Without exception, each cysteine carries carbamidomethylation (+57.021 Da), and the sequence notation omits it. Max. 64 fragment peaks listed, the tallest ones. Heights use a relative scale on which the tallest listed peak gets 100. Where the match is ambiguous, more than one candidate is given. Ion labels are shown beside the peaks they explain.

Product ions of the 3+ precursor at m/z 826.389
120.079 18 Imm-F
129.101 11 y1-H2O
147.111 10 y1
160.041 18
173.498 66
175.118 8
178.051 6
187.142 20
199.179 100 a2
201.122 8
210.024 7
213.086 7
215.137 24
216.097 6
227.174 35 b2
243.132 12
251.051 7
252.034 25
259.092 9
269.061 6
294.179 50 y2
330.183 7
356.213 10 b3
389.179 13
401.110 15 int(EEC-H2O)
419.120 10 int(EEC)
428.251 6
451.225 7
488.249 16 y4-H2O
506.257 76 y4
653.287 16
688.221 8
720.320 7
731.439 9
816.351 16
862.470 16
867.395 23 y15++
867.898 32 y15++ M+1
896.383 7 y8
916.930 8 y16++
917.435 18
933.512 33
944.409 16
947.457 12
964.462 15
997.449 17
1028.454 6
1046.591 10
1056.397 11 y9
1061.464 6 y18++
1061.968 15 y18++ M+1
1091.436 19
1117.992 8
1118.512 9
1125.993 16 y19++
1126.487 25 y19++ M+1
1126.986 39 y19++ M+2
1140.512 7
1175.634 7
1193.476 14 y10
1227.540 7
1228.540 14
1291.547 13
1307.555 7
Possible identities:
* IIEECVSQIVLHCSGMDPDFK (high, 99%)
Calculated mass: 2476.1437 Da
Matched intensity: 50%
Bond coverage: 10 of 20
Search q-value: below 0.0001
Source protein: Protein diaphanous homolog 2 (Diaph2, O70566)
Species: Mus musculus
Precursor neutral mass: 2476.145 Da
Order taken from the database: E4-C5, S7-L11, S14-D17, P18-D19

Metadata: Source organism: Mus musculus. Cells lysed in 4% sodium deoxycholate, reduced with DTT, alkylated with iodoacetamide, trypsin digested overnight, SDC removed by TFA precipitation, desalted on Oasis HLB µElution plate; LC-MS/MS on Orbitrap Fusion Lumos. Digest: trypsin. Setup: Orbitrap Fusion Lumos, HCD.